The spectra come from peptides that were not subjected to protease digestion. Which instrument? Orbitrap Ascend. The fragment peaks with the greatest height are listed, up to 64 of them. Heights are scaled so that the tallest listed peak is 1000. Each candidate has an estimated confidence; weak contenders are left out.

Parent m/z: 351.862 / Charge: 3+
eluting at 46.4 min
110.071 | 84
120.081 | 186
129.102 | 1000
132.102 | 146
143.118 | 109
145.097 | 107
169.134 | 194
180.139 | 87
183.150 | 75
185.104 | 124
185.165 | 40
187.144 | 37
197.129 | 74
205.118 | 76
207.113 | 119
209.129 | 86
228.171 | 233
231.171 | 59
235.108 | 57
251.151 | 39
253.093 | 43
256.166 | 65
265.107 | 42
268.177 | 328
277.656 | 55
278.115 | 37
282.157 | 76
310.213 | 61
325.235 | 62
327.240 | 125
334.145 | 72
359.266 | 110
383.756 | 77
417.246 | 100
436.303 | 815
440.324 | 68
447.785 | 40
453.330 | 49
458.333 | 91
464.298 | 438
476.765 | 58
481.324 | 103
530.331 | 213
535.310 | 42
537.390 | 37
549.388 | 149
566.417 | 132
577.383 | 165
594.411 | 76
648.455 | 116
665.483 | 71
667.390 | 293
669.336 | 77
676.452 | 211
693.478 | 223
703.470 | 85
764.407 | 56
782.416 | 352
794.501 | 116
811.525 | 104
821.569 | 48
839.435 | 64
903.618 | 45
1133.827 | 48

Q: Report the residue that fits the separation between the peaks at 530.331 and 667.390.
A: The separation is 137.059, consistent with histidine (H) at residue mass 137.059.

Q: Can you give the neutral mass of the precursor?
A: By the relation M = (m/z − 1.00728) × 3, M is 1052.564 Da.

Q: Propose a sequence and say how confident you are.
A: TAVDHIREI
Confidence: 99%

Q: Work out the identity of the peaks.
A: y6 782.42; y5 667.39; y4 530.33; y1 132.10; a2 145.10; y3 417.25; y3++ 209.13; imm. H 110.07; y8++ 476.77; y6-H2O 764.41
Apparently also in the isolation window: KRPVIVKVL/3 at m/z 351.25, with y2 231.17; y3 359.27; y4 458.33; b4 481.32; b5 594.41; b6 693.48; b7 821.57